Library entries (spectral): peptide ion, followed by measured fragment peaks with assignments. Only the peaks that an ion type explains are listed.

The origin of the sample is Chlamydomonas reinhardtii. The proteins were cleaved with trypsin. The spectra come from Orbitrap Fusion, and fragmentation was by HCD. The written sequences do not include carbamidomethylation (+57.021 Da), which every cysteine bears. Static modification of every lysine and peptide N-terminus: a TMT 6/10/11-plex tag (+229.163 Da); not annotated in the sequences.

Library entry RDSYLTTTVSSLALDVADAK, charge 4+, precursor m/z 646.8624
```text
> 157.1335 [0.05] [int LA-CO]
> 159.0758 [0.02] [int AD-CO]
> 171.1123 [0.02] [int VA]
> 185.1289 [0.06] [int LA]
> 187.0711 [0.02] [int AD]
> 187.1072 [0.06] [int VS]
> 201.1229 [0.03] [int TV]
> 215.1026 [0.05] [int DV]
> 229.1180 [0.05] [int LD]
> 230.1705 [0.07] [tag ion]
> 286.1393 [0.03] [int DVA]
> 300.1557 [0.08] [int ALD]
> 328.1860 [0.02] [int LDV]
> 376.2759 [0.37] [y1+]
> 413.2404 [0.03] [int LALD]
> 447.3132 [0.63] [y2+]
> 483.2669 [0.02] [b6++]
> 501.3026 [0.02] [b2+]
> 533.7934 [0.04] [b7++]
> 544.3258 [0.02] [y3-H2O+]
> 562.3414 [0.91] [y3+]
> 575.3094 [0.15] [b8-H2O++]
> 584.3151 [0.28] [b8++]
> 615.3732 [0.05] [y4-H2O+]
> 616.3647 [0.02] [y10++]
> 624.8444 [0.09] [b9-H2O++]
> 633.3782 [1.00] [y4+]
> 633.8493 [0.22] [b9++]
> 668.3607 [0.21] [b10-H2O++]
> 677.3651 [0.25] [b10++]
> 711.8765 [0.89] [b11-H2O++]
> 720.8820 [0.67] [b11++]
> 732.4481 [0.17] [y5+]
> 751.3923 [0.02] [b4+]
> 768.4182 [0.40] [b12-H2O++]
> 777.4233 [0.48] [b12++]
> 803.9360 [0.04] [b13-H2O++]
> 812.9432 [0.88] [b13++]
> 847.4738 [0.26] [y6+]
> 864.4739 [0.04] [b5+]
> 869.4929 [0.06] [b14++]
> 917.9929 [0.03] [b15-H2O++]
> 926.9991 [0.99] [b15++]
> 960.5636 [0.05] [y7+]
> 1031.5879 [0.03] [y8+]
> 1167.6146 [0.02] [b8+]
> 1266.7008 [0.03] [b9+]
> 1353.7251 [0.02] [b10+]
> 1440.7571 [0.02] [b11+]
```
Posterior probability: 0.99

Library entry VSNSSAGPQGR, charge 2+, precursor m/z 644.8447
```text
> 158.0932 [0.06] [y1-NH3+]
> 175.1186 [0.20] [y1+]
> 226.1165 [0.09] [int PQ]
> 230.1705 [0.48] [tag ion]
> 301.2437 [0.24] [a1+]
> 329.2388 [0.31] [b1+]
> 416.2703 [0.10] [b2+]
> 440.2254 [0.09] [y4-NH3+]
> 497.2461 [0.13] [y5-NH3+]
> 514.2745 [0.12] [y5+]
> 530.3209 [0.10] [b3+]
> 585.3075 [0.09] [y6+]
> 617.3477 [0.10] [b4+]
> 635.8426 [0.31] [precursor-H2O++]
> 636.3325 [0.37] [precursor-NH3++]
> 672.3359 [0.09] [y7+]
> 704.3786 [0.24] [b5+]
> 759.3701 [0.11] [y8+]
> 775.4144 [0.38] [b6+]
> 832.4358 [0.59] [b7+]
> 856.3870 [0.09] [y9-NH3+]
> 873.4211 [0.22] [y9+]
> 943.4375 [0.10] [y10-NH3+]
> 960.4517 [1.00] [y10+]
> 1057.5510 [0.14] [b9+]
> 1114.5585 [0.16] [b10+]
```
Posterior probability: 0.99

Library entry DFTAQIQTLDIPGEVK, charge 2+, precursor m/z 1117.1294
```text
> 230.1702 [0.14] [tag ion]
> 284.1234 [0.02] [int PGE]
> 345.1971 [0.13] [b1+]
> 376.2758 [0.21] [y1+]
> 383.1935 [0.01] [int DIPG]
> 458.2253 [0.02] [int QTLD]
> 464.2712 [0.04] [a2+]
> 475.3449 [0.13] [y2+]
> 492.2652 [0.10] [b2+]
> 565.3200 [0.03] [a3+]
> 575.3033 [0.01] [b3-H2O+]
> 593.3139 [0.16] [b3+]
> 636.3611 [0.04] [a4+]
> 646.3418 [0.02] [b4-H2O+]
> 661.4099 [0.05] [y4+]
> 664.3511 [0.18] [b4+]
> 740.4551 [0.02] [y5-H2O+]
> 758.4620 [1.00] [y5+]
> 764.4147 [0.09] [a5+]
> 792.4103 [0.49] [b5+]
> 853.5366 [0.01] [y6-H2O+]
> 871.5463 [0.33] [y6+]
> 877.4973 [0.05] [a6+]
> 905.4941 [0.26] [b6+]
> 986.5742 [0.15] [y7+]
> 1005.5601 [0.02] [a7+]
> 1016.5284 [0.01] [b7-NH3+]
> 1033.5540 [0.17] [b7+]
> 1099.6572 [0.10] [y8+]
> 1106.6105 [0.01] [a8+]
> 1108.1333 [0.06] [precursor-H2O++]
> 1108.6191 [0.14] [precursor-NH3++]
> 1134.6013 [0.10] [b8+]
> 1200.7079 [0.11] [y9+]
> 1229.6741 [0.04] [b9-H2O+]
> 1310.7535 [0.02] [y10-H2O+]
> 1311.7367 [0.05] [y10-NH3+]
> 1328.7650 [0.10] [y10+]
> 1344.7108 [0.02] [b10-H2O+]
> 1362.7118 [0.35] [b10+]
> 1441.8483 [0.05] [y11+]
> 1447.8046 [0.02] [a11+]
> 1457.7792 [0.01] [b11-H2O+]
> 1458.7765 [0.02] [b11-NH3+]
> 1475.8004 [0.12] [b11+]
> 1569.9203 [0.01] [y12+]
> 1640.9440 [0.01] [y13+]
```
Posterior probability: 0.99

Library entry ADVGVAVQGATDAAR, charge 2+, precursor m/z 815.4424
```text
> 112.0870 [0.03] [imm(R-NH3)]
> 157.1082 [0.03] [y1-H2O+]
> 158.0915 [0.05] [y1-NH3+]
> 175.1191 [0.31] [y1+]
> 217.0798 [0.02] [int TD]
> 229.1286 [0.06] [y2-NH3+]
> 230.1706 [0.30] [tag ion]
> 273.2117 [0.13] [a1+]
> 300.1665 [0.06] [y3-NH3+]
> 301.2073 [0.25] [b1+]
> 317.1930 [0.82] [y3+]
> 416.2343 [1.00] [b2+]
> 432.2198 [0.06] [y4+]
> 487.3093 [0.08] [a3+]
> 515.3047 [0.30] [b3+]
> 533.2673 [0.05] [y5+]
> 572.3249 [0.34] [b4+]
> 604.3088 [0.04] [y6+]
> 643.4002 [0.16] [a5+]
> 644.2989 [0.03] [y7-NH3+]
> 661.3309 [0.14] [y7+]
> 671.3954 [0.52] [b5+]
> 714.4304 [0.03] [a6+]
> 742.4317 [0.63] [b6+]
> 772.3537 [0.09] [y8-NH3+]
> 789.3860 [0.19] [y8+]
> 806.4393 [0.31] [precursor-H2O++]
> 841.4984 [0.51] [b7+]
> 888.4536 [0.25] [y9+]
> 959.4913 [0.52] [y10+]
> 969.5584 [0.30] [b8+]
> 1026.5765 [0.12] [b9+]
> 1058.5656 [0.15] [y11+]
> 1115.5813 [0.79] [y12+]
> 1198.6715 [0.05] [b11+]
> 1214.6499 [0.78] [y13+]
> 1295.6793 [0.04] [b12-H2O+]
> 1296.6705 [0.05] [b12-NH3+]
> 1313.6898 [0.48] [b12+]
> 1329.6783 [0.38] [y14+]
> 1384.7242 [0.07] [b13+]
> 1437.7531 [0.02] [b14-H2O+]
> 1455.7557 [0.15] [b14+]
```
Posterior probability: 0.99